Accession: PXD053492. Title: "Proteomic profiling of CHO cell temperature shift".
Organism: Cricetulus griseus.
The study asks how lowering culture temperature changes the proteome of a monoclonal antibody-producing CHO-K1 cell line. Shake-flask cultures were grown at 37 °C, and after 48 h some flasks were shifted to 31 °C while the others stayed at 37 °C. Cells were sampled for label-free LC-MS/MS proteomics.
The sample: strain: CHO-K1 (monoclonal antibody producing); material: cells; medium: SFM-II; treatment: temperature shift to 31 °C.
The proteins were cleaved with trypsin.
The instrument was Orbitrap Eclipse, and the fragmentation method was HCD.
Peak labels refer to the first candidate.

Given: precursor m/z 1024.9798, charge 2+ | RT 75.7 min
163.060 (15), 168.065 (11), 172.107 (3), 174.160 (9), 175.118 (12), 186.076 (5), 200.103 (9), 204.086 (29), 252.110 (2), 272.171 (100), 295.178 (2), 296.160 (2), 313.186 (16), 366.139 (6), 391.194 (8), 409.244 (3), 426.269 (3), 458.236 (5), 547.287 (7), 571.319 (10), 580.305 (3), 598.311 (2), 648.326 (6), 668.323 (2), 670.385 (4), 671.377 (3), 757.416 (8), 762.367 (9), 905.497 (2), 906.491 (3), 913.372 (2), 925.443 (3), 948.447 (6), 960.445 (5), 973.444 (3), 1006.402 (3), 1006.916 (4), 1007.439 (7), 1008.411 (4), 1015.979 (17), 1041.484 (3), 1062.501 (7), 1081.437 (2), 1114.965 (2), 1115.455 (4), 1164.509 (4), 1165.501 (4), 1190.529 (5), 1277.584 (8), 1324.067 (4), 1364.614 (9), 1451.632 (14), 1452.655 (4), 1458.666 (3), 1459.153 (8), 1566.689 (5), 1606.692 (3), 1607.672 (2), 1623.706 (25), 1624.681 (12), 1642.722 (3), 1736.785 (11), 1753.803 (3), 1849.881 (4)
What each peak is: 175.118 y1 +R; 391.194 y3 +TD; 547.287 y5 +GV; 648.326 y6 +T; 762.367 y7 +N; 948.447 y8 +W; 1062.501 y9 +N; 1277.584 y11 +SQ; 1364.614 y12 +S; 1451.632 y13 +S; 1566.689 y14 +D; 1623.706 y15 +G; 1736.785 y16 +L; 1849.881 y17 +L; 925.443 y17++; 200.103 b2 +QA; 313.186 b3 +L; 426.269 b4 +L; 598.311 b6 +GD; 1606.692 y15-NH3; 295.178 b3-H2O; 296.160 b3-NH3; 409.244 b4-NH3; 580.305 b6-H2O; 668.323 b7-NH3; 172.107 a2; 1015.979 precursor-H2O++
Peptide candidates:
1. QALLGDSSSQNWNTGVTDR (prob. 0.99)
Modified residues: none; Calculated monoisotopic mass: 2047.9559 Da; Mass error: -5.3 ppm; Bonds covered: 14 of 18; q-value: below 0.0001; Neutral mass: 2047.945 Da; Order not fixed by the main ion series: Q1-A2, S9-Q10, G15-V16, T17-D18